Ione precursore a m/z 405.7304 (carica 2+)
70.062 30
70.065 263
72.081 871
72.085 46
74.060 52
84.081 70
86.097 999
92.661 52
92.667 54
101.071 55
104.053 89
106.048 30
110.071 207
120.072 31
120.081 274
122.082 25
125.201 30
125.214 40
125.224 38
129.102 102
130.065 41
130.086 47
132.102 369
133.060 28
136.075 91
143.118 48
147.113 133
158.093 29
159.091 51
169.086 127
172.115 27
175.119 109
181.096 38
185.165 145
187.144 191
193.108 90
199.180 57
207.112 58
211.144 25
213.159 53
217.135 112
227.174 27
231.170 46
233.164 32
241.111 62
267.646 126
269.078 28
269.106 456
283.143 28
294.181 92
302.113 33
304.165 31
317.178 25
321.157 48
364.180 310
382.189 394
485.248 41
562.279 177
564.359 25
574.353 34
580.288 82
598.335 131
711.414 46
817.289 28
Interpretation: HMLPTVL 80%; something unlisted 20%
Observed mass: 809.446 Da
Labelled peaks:
70.07: immonium P
72.08: immonium V
74.06: immonium T
86.10: immonium L/I
104.05: immonium M
110.07: immonium H
132.10: y1
211.14: internal LP
213.16: y2-H2O
231.17: y2
241.11: a2
269.11: b2
364.18: b3-H2O
382.19: b3
562.28: b5-H2O
580.29: b5

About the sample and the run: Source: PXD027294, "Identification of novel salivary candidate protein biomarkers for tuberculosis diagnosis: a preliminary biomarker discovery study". Organism of origin: Homo sapiens. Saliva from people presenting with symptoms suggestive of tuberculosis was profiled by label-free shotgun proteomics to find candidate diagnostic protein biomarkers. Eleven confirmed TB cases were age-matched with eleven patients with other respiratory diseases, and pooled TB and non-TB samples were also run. Sample details: material: saliva. The proteins had been digested by trypsin. Fragmentation by HCD; spectra measured on Q Exactive.